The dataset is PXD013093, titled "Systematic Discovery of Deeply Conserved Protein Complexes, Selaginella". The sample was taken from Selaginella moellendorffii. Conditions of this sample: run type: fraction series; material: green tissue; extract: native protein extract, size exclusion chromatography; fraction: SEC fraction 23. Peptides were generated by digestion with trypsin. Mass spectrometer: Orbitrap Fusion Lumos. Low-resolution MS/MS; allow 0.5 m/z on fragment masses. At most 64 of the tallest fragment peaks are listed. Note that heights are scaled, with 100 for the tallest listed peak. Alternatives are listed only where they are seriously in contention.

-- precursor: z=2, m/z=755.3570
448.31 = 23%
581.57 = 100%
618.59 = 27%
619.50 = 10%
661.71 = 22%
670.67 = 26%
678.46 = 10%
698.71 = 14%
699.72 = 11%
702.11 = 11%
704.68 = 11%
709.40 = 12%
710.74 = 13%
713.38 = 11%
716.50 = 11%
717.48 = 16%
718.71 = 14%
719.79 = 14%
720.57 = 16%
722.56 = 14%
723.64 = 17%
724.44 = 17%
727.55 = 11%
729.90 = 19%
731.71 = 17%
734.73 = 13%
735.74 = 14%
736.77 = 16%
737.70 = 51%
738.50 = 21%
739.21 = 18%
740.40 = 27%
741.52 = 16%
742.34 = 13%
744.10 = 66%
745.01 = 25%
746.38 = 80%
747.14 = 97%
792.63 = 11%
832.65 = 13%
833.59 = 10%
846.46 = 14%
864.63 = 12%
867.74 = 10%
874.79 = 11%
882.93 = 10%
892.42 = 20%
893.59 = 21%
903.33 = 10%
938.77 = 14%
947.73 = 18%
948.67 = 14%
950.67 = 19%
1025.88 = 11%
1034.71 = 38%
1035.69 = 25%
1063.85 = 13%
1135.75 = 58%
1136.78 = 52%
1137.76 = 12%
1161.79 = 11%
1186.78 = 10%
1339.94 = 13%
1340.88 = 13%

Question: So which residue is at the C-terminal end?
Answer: K, lysine.

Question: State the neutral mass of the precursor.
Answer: The expression (m/z − 1.00728) × 2 evaluates to 1508.699 Da.

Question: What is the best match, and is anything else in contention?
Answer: GIGFTSDDVGLDADK
Match confidence: 99%
Alternative assignments: nothing close

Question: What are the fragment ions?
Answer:
ion	m/z
y4	448.31
y6	618.59
y7	717.48
y8	832.65
y9	947.73
y10	1034.71
y11	1135.75
y13	1339.94
y13 2+	670.67
b7	678.46
b9	892.42
prec-H2O 2+	746.38
y6 13C	619.50
y9 13C	948.67
y10 13C	1035.69
y11 13C	1136.78